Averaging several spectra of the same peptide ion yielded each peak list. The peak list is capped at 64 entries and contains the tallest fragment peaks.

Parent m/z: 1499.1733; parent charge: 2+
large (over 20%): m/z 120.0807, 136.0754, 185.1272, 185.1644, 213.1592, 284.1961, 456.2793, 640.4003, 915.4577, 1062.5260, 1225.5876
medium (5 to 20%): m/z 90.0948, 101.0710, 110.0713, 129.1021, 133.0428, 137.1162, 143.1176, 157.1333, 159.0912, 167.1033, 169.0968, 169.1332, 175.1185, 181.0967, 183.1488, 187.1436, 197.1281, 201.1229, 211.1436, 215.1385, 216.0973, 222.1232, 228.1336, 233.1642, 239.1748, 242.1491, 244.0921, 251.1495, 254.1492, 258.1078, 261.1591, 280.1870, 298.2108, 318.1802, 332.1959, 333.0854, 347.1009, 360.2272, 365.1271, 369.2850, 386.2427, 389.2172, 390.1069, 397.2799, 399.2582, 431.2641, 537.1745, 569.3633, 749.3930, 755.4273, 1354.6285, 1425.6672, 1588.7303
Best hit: LVALFGC[Carbamidomethyl]GDQEDYAE[Carbamidomethyl]YFC[Carbamidomethyl]DALGTIR[Carbamidomethyl] - doubtful, 15%; else LVALFGC[Carbamidomethyl]GDQEDYAEYFC[Carbamidomethyl]D[Carbamidomethyl]ALGTIR[Carbamidomethyl] - doubtful, 15%; else LVALFGC[Carbamidomethyl]GDQE[Carbamidomethyl]DYAEYFC[Carbamidomethyl]DALGTIR[Carbamidomethyl] - doubtful, 10%; else LVALFGC[Carbamidomethyl]GDQED[Carbamidomethyl]YAEYFC[Carbamidomethyl]DALGTIR[Carbamidomethyl] - doubtful, 10%
These differ only in where the modification sits.
Assignments (best match):
immonium Q: 101.07
immonium F: 120.08
immonium C(cam): 133.04
immonium Y: 136.08
a2: 185.16
b2: 213.16
int(ALG): 242.15
b3: 284.20
int(LFG): 318.18
int(ALF): 332.20
int(C[Carbamidomethyl]GD): 333.09
int(C[Carbamidomethyl]DA): 347.10
int(FGC[Carbamidomethyl]): 365.13
a4: 369.29
int(ALFG): 389.22
int(GC[Carbamidomethyl]GD): 390.11
b4: 397.28
int(VALF): 431.26
b9-H2O: 915.46

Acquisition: The origin of the sample is Escherichia coli. Fragmentation was carried out by HCD.